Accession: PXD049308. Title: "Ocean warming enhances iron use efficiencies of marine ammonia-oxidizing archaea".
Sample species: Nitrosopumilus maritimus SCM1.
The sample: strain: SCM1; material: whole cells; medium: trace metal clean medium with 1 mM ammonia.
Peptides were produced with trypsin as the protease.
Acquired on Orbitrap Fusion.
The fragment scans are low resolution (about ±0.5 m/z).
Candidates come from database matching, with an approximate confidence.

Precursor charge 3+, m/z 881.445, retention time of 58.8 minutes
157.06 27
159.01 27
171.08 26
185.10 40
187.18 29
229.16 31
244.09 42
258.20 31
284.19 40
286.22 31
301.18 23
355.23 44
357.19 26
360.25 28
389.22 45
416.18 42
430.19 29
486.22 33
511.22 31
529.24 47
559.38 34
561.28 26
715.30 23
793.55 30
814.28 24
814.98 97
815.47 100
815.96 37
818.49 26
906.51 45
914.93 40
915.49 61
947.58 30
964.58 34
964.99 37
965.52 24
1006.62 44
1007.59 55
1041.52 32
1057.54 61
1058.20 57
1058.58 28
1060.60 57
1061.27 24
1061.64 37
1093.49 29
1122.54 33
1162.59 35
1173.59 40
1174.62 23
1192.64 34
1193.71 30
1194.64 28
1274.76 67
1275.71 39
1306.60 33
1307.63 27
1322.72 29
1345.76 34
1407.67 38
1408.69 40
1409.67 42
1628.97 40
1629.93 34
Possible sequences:
#1 GDIDGAWVAEPWATILETELDGKR: 0.99
Modified residues: none
Elemental formula: C118H180N30O39
Matched intensity: 39%
Source protein: Aliphatic sulfonates family ABC transporter, periplsmic ligand-binding protein (Nmar_1285, A9A1K2)
Protein positions: 189-212
Organism: Nitrosopumilus maritimus
Stretches of unproven order: G1-I3, D4-A6, A9-E10, P11-W12, T18-D21, G22-R24
Fragment ions: 157.06 y1-H2O; 159.01 immonium W; 258.20 a3; 286.22 b3; 360.25 y3; 430.19 a5; 511.22 b6-H2O or y13+++; 529.24 b6; 715.30 b7; 814.28 b8; 814.98 y14++; 818.49 y7; 914.93 y16++; 947.58 y8; 964.99 y17++; 1057.54 y18++; 1060.60 y9; 1093.49 b11-H2O or y19++; 1173.59 y10; 1174.62 y10 13C; 1274.76 y11; 1275.71 y11 13C; 1345.76 y12; 1628.97 y14; 1629.93 y14 13C